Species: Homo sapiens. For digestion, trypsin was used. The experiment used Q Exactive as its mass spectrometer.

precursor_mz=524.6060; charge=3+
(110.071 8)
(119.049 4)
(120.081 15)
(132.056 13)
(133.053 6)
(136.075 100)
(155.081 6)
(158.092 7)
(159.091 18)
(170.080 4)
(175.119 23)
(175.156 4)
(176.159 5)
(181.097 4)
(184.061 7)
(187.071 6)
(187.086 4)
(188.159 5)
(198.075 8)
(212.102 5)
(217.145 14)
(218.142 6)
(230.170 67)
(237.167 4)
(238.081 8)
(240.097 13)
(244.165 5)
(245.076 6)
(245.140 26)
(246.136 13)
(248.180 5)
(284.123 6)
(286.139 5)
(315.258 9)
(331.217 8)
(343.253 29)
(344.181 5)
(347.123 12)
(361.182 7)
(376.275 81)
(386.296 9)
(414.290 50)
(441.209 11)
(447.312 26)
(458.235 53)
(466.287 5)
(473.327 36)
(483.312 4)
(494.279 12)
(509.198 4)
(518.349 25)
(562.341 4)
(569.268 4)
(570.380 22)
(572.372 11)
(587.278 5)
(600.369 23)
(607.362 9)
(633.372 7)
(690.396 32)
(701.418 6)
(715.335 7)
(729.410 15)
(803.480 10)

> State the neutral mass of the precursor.
1570.796 Da, found by subtracting 1.00728 from the m/z and multiplying the difference by 3.

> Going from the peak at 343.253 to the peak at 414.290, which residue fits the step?
The step is 71.037; alanine (A) has residue mass 71.037 and matches it.

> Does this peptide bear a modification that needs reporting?
Yes. On the peptide: a TMT 6/10/11-plex tag on the N-terminus.

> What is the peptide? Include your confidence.
[+229.1629]-LAWEQQEPGER
Estimated probability: 99%

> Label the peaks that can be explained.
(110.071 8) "n/a"
(119.049 4) "n/a"
(120.081 15) "n/a"
(132.056 13) "n/a"
(133.053 6) "n/a"
(136.075 100) "n/a"
(155.081 6) "n/a"
(158.092 7) "y1-17"
(159.091 18) "immonium W"
(170.080 4) "n/a"
(175.119 23) "y1"
(175.156 4) "n/a"
(176.159 5) "n/a"
(181.097 4) "y3^2"
(184.061 7) "n/a"
(187.071 6) "n/a"
(187.086 4) "n/a"
(188.159 5) "n/a"
(198.075 8) "n/a"
(212.102 5) "n/a"
(217.145 14) "n/a"
(218.142 6) "n/a"
(230.170 67) "intact tag"
(237.167 4) "n/a"
(238.081 8) "n/a"
(240.097 13) "n/a"
(244.165 5) "n/a"
(245.076 6) "n/a"
(245.140 26) "n/a"
(246.136 13) "n/a"
(248.180 5) "n/a"
(284.123 6) "internal-EPG"
(286.139 5) "n/a"
(315.258 9) "a1"
(331.217 8) "n/a"
(343.253 29) "b1"
(344.181 5) "n/a"
(347.123 12) "n/a"
(361.182 7) "y3"
(376.275 81) "n/a"
(386.296 9) "a2"
(414.290 50) "b2"
(441.209 11) "y4-17"
(447.312 26) "n/a"
(458.235 53) "y4"
(466.287 5) "n/a"
(473.327 36) "n/a"
(483.312 4) "n/a"
(494.279 12) "n/a"
(509.198 4) "n/a"
(518.349 25) "n/a"
(562.341 4) "n/a"
(569.268 4) "y5-18"
(570.380 22) "n/a"
(572.372 11) "a3"
(587.278 5) "y5"
(600.369 23) "b3"
(607.362 9) "n/a"
(633.372 7) "n/a"
(690.396 32) "n/a"
(701.418 6) "a4"
(715.335 7) "y6"
(729.410 15) "b4"
(803.480 10) "n/a"

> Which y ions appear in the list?
y1, y3, y4, y5 and y6.